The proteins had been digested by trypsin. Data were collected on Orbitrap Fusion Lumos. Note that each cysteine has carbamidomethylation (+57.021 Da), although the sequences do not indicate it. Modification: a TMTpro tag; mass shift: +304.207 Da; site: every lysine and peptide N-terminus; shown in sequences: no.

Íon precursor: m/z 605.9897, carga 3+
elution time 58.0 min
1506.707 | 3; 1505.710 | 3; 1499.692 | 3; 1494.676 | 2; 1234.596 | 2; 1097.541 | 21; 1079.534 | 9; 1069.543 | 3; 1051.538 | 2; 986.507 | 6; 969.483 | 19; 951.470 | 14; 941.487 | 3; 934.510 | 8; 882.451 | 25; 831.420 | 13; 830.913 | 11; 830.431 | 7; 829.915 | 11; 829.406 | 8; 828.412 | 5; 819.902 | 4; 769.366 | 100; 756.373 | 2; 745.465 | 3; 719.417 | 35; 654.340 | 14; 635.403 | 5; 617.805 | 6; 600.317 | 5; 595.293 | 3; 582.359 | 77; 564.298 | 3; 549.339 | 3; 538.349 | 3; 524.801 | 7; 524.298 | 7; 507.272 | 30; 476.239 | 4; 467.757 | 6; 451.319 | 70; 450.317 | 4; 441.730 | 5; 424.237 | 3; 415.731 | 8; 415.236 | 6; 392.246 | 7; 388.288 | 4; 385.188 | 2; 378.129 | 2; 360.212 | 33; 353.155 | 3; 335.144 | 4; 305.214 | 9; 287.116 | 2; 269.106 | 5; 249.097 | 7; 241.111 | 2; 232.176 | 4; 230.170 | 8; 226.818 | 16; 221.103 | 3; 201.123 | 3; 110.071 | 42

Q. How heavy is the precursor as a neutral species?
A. 1814.947 Da, from (m/z − 1.00728) × 3.

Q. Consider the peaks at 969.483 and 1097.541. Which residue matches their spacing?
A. Peak-to-peak difference 128.058; matches glutamine (Q), residue mass 128.059.

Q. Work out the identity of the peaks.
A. b4 at 769.366; y2 at 582.359; y1 at 451.319; immonium H at 110.071; y3 at 719.417; y3²⁺ at 360.212; b2 at 507.272; b5 at 882.451; b7 at 1097.541; b6 at 969.483; b3 at 654.340; b6-H2O at 951.470; tag ion at 305.214; b7-H2O at 1079.534; y4-NH3²⁺ at 415.731; y5 at 934.510; y6²⁺ iso1 at 524.801; b1 at 392.246; y6²⁺ at 524.298; y5²⁺ at 467.757; b8²⁺ at 617.805; HM internal at 269.106; precursor-NH3³⁺ at 600.317; SQH-H2O internal at 335.144; a7 at 1069.543; LS internal at 201.123; SQH internal at 353.155; y4²⁺ at 424.237; a6 at 941.487; b8 at 1234.596; HM-CO internal at 241.111; DFD internal at 378.129

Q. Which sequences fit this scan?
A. SDFDLSQHMK (0.99)

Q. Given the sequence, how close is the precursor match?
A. Error in ppm: -0.5 (calculated m/z 605.9900).